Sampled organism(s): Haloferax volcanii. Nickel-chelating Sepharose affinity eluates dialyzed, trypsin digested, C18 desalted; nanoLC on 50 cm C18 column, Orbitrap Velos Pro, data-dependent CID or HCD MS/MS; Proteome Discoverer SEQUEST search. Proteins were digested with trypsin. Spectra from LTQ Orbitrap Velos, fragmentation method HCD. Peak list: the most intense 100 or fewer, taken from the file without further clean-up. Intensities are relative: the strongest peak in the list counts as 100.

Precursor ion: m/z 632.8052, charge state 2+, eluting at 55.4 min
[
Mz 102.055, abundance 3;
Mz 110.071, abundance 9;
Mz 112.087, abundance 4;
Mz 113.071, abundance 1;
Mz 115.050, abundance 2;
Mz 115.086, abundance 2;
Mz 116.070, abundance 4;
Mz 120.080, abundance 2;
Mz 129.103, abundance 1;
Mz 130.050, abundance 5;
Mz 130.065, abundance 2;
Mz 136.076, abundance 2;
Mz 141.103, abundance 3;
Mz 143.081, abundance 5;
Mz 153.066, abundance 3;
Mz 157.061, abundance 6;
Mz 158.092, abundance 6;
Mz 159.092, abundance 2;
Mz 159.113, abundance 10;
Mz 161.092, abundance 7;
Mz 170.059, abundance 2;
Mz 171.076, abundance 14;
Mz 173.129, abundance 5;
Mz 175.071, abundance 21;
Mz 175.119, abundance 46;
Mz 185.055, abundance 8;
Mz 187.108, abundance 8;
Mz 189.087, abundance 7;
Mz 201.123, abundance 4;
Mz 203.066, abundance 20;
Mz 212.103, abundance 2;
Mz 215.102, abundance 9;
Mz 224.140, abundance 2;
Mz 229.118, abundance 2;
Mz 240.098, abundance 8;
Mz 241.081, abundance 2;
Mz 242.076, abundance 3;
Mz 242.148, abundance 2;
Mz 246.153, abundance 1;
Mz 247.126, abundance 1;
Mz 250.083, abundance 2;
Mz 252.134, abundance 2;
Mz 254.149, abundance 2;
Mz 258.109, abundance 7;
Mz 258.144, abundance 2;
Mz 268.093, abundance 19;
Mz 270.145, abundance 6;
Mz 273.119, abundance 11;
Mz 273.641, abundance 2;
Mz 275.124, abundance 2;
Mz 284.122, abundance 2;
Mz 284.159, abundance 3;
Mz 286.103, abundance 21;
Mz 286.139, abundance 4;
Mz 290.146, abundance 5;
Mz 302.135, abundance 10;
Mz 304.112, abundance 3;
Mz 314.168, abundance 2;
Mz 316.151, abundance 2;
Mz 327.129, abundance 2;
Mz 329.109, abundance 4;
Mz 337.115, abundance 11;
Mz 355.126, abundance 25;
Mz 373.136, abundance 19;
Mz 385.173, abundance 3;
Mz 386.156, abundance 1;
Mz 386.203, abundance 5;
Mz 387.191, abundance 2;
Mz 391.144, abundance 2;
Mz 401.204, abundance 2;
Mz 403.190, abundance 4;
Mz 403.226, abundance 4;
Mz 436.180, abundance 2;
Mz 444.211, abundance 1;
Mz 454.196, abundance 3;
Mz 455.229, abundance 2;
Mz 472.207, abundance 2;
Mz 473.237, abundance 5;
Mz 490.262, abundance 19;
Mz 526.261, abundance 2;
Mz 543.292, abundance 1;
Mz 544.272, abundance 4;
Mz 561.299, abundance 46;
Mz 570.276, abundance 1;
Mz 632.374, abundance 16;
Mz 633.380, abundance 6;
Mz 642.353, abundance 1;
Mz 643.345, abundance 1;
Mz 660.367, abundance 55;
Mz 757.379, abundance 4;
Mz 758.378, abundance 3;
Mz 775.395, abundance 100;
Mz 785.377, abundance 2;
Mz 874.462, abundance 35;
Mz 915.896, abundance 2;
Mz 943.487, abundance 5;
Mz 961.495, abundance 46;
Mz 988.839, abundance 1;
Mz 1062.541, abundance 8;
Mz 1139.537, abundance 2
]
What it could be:
1. DSTSVDVASLDR - 0.99
Modifications: none
Error: +1.2 ppm
Share of listed intensity explained: 74%
Bond coverage: 10 of 11
From protein: Hydantoin racemase (JK351_17775, A0A8T5C597)
Protein positions: 29-40
Interpreted peaks:
ion	m/z
immonium R-NH3	112.087
y1-NH3	158.092
int(SV-CO)	159.113
int(ST-CO)	161.092
int(ST-H2O)	171.076
int(SL-CO)	173.129
a2	175.071
y1	175.119
b2-H2O	185.055
int(SV)	187.108
int(ST)	189.087
int(SL)	201.123
b2	203.066
int(VD)	215.102
int(LD)	229.118
int(VAS)	258.144
y2-NH3	273.119
int(SVD-H2O)	284.122
b3-H2O	286.103
int(DVA)	286.139
y2	290.146
int(SVD)	302.135
b3	304.112
int(VDV)	314.168
int(SLD)	316.151
b4-H2O	373.136
y3-NH3	386.203
b4	391.144
int(SVDV)	401.204
y3	403.226
b5-H2O	472.207
y4-NH3	473.237
y4	490.262
y5-H2O	543.292
y5-NH3	544.272
y5	561.299
y6-H2O	642.353
y6-NH3	643.345
y6	660.367
y7-H2O	757.379
y7-H2O+i	758.378
y7	775.395
y8	874.462
y9-H2O	943.487
y9	961.495
y10	1062.541